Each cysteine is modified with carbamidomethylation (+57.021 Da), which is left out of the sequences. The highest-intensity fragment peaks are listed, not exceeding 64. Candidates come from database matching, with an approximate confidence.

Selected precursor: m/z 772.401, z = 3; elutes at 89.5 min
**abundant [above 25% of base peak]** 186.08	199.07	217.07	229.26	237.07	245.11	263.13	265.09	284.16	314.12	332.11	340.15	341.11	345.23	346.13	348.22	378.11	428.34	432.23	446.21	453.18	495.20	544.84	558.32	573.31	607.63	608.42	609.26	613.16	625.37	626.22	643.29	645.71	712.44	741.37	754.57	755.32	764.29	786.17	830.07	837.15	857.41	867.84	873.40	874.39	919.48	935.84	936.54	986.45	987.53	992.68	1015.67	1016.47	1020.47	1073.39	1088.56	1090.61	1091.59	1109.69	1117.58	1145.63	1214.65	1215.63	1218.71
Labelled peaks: 432.23 y(4)+ | 1016.47 y(9)+ | 1117.58 y(10)+ | 1214.65 y(11)+ | 643.29 y(12)++ | 245.11 b(2)+ | 625.37 b(6)+ | 217.07 a(2)+ | 314.12 a(3)+
ID: MLPIGLNMCAPTDQDLITLAK
Confidence: 90%
Formula: C100H171N25O31S3; Calculated mass: 2314.1735 Da; Cleavages seen: 7 of 20

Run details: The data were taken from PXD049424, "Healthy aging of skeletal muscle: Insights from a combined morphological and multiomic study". Organism(s): Homo sapiens. Sample conditions: material: skeletal muscle biopsy; clinical group: healthy (no neuromuscular disorder); extract: whole tissue protein lysate, tryptic digest. Digestion protease: trypsin. For these measurements the instrument was Orbitrap Fusion Lumos and fragmentation was done by HCD. MS2 resolution: low (0.5 m/z tolerance).